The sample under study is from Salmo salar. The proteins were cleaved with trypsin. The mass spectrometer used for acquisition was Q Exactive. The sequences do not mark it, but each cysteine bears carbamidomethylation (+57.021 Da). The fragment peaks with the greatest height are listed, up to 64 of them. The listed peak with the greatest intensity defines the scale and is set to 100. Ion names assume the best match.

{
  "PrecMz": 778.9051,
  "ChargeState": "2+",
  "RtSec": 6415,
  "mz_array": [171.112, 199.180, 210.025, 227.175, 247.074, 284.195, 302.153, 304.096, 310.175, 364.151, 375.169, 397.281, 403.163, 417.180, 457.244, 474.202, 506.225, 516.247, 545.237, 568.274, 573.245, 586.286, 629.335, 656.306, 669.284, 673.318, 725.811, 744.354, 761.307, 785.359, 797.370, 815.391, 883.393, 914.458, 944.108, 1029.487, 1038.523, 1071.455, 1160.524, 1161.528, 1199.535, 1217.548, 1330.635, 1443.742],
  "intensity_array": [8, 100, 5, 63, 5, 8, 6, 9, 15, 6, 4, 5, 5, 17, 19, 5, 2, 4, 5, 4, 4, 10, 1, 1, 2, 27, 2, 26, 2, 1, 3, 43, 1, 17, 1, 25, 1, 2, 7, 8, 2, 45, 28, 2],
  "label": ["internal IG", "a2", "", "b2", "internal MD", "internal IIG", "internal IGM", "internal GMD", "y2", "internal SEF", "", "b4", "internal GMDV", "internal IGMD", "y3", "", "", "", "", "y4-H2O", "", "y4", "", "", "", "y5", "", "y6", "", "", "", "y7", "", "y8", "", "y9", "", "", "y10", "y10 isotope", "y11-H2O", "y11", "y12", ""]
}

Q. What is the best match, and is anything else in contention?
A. IIIGMDVAASEFYK 0.99

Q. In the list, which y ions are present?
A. y2, y3, y4, y5, y6, y7, y8, y9, y10, y11 and y12.

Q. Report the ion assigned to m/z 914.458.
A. The ion y8 accounts for m/z 914.458: the last 8 residues (VAASEFYK), charge 1+.